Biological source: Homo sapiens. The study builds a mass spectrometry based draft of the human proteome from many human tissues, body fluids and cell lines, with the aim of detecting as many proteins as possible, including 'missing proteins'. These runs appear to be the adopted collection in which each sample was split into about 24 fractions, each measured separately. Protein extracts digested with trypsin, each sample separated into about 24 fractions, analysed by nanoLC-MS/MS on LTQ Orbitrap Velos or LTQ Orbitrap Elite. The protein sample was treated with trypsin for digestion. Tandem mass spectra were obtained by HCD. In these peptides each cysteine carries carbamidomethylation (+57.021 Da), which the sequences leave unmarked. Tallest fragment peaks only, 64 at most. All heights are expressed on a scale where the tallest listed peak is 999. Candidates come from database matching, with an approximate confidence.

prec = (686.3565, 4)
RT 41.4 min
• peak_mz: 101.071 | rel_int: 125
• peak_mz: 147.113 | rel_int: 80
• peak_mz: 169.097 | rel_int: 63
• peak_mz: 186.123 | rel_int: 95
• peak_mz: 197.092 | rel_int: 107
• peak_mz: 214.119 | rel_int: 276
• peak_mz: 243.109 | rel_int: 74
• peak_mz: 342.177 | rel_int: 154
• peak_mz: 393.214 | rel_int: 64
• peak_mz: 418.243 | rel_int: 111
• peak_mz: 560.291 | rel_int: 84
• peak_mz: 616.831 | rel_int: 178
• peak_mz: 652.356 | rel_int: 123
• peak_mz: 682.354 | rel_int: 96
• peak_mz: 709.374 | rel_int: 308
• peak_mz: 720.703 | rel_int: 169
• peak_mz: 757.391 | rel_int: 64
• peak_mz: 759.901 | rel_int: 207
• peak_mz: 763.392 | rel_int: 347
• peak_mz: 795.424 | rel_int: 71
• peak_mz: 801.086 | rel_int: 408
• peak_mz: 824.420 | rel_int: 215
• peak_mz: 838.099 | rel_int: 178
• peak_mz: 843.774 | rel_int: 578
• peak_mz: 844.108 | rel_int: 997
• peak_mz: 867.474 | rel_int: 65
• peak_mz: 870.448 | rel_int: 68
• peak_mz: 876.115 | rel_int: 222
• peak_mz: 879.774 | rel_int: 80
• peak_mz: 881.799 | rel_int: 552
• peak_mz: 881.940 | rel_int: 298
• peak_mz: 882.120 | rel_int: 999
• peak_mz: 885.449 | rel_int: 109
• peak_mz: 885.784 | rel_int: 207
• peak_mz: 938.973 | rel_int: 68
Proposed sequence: VNQLQRQLDETNALLRTESDTAAR
Probability: 99%
Molecular formula: C112H192N38O42 | Calculated mass: 2741.4056 Da | Precursor error: -3.2 ppm | Bonds covered: 14 of 23 | Protein's organism: Homo sapiens
Fragment ions: {"y4": 418.243, "y10++": 560.291, "y11++": 616.831, "y12++": 652.356, "y13++": 709.374, "y14++": 759.901, "y15++": 824.420, "y16++": 881.940, "y19+++": 720.703, "y20+++": 763.392, "y21+++": 801.086, "y22+++": 843.774, "y23+++": 881.799, "b2": 214.119, "b3": 342.177, "b7": 867.474, "b2-NH3": 197.092, "a2": 186.123, "internal-NQ": 243.109, "imm. Q": 101.071, "y22+++ isotope": 844.108}